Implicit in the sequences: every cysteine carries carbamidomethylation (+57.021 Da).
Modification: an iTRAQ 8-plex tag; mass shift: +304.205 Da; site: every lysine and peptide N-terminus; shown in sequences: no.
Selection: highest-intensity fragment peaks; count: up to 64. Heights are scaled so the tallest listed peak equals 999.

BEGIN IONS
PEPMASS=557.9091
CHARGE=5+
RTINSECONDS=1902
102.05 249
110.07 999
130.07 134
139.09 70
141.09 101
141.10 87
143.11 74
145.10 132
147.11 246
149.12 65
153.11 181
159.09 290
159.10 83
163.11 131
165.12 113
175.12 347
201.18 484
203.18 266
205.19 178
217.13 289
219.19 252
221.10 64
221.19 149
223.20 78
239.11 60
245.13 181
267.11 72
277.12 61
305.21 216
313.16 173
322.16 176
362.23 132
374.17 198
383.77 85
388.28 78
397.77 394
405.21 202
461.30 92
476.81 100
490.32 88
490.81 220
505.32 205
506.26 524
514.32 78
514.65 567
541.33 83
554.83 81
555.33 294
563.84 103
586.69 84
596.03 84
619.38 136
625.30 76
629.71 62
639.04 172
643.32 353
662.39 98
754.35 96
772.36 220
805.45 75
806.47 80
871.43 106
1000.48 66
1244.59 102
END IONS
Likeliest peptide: GKWEKPFEVEHTTER (prob. 99%)
Modifications: only the fixed ones; Theoretical neutral mass: 2784.5327 Da; Bonds covered: 12 of 14; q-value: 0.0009; Order not shown by the fragments: P6-F7, T13-E14
Assigned peaks: 110.07 immonium H; 514.65 b5+++; 506.26 y4; 397.77 b2++; 643.32 y5; 175.12 y1; 555.33 b4++; 159.09 immonium W; 217.13 int(PF-CO); 102.05 immonium E; 490.81 b3++; 772.36 y6; 405.21 y3; 374.17 int(PFE); 245.13 int(PF); 322.16 y5++; 313.16 y5-H2O++; 639.04 b8+++; 362.23 b1; 871.43 y7; 1244.59 y10; 754.35 y6-H2O; 596.03 b7+++; 806.47 int(EKPF); 625.30 y5-H2O; 267.11 int(EH); 1000.48 y8; 221.10 int(HT-H2O); 277.12 int(FE); 239.11 int(HT)

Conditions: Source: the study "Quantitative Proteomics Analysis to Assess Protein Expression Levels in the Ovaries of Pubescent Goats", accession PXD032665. Organism of origin: Capra hircus. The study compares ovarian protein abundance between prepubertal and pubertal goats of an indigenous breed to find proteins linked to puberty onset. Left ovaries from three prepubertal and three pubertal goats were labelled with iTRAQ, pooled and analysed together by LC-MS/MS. Recorded for this sample: strain: Anhui white goat; material: ovary; itraq mix: prepubertal and pubertal ovaries. Digested with trypsin. Which instrument? Q Exactive HF.